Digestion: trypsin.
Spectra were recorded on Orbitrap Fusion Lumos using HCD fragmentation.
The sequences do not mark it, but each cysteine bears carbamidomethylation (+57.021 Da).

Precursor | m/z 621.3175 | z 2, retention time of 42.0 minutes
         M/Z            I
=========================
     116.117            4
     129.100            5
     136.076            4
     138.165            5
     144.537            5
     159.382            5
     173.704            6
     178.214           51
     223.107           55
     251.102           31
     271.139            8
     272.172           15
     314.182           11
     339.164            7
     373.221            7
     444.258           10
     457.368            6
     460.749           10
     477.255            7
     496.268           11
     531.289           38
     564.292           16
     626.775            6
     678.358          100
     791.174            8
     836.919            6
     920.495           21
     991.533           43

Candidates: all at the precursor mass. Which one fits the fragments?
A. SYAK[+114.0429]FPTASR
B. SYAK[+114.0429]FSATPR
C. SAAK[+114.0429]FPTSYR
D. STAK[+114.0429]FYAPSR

Answer: B, SYAK[+114.0429]FSATPR.

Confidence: 0.99
Annotation: 136.076: Imm-Y, 223.107: a2, 251.102: b2, 272.172: y2, 314.182: internal-AK[+114.0429], 373.221: y3, 444.258: y4, 460.749: y7++, 496.268: y8++, 531.289: y5, 678.358: y6, 920.495: y7, 991.533: y8